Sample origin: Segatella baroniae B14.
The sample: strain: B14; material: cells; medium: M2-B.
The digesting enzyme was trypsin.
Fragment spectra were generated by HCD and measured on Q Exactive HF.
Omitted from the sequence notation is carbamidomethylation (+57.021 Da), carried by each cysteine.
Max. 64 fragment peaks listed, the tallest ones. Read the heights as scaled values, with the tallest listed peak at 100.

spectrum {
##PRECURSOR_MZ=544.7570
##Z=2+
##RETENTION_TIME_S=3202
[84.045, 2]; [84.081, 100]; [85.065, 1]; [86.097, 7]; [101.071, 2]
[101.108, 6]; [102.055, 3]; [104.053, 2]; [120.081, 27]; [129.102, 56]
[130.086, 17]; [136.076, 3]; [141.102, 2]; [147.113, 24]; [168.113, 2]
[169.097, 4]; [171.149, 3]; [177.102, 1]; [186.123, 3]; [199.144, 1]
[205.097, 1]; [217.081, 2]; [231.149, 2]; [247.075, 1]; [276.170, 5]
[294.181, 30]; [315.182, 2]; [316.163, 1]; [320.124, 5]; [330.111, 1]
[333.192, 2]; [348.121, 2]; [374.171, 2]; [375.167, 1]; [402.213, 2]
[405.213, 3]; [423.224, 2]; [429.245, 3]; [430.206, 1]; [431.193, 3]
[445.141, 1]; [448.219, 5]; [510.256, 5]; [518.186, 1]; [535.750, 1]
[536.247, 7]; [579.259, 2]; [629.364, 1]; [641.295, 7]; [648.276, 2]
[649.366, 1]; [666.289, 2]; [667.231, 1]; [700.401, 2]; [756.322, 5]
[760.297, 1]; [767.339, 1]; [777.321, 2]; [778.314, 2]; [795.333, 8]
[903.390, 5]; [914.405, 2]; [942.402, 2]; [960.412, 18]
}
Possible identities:
* KGFDMSEFK: confident
Calculated monoisotopic mass: 1087.5008 Da | Precursor error: -1.3 ppm | Protein match: OmpA-related protein (PBR_2166, D8DWT8) | Taxon: Segatella baroniae | Order taken from the database: none
Fragment matches: imm(E-H2O) 84.045, imm(K-NH3) 84.081, a1+ 101.108, imm(E) 102.055, imm(M) 104.053, imm(F) 120.081, y1-H2O+ 129.102, y1-NH3+ 130.086, y1+ 147.113, b2-H2O+ 168.113, b2-NH3+ 169.097, GF-CO internal 177.102, b2+ 186.123, GF internal 205.097, SE internal 217.081, DM internal 247.075, y2-H2O+ 276.170, y2+ 294.181, b3-H2O+ 315.182, b3-NH3+ 316.163, GFD internal 320.124, MSE-H2O internal 330.111, b3+ 333.192, MSE internal 348.121, y3-H2O+ 405.213, y3+ 423.224, b4-H2O+ 430.206, b4-NH3+ 431.193, b4+ 448.219, y4+ 510.256, precursor-H2O++ 535.750, precursor-NH3++ 536.247, b5+ 579.259, y5+ 641.295, b6-H2O+ 648.276, b6+ 666.289, y6+ 756.322, a7+ 767.339, b7-H2O+ 777.321, b7-NH3+ 778.314, b7+ 795.333, y7+ 903.390, a8+ 914.405, b8+ 942.402, y8+ 960.412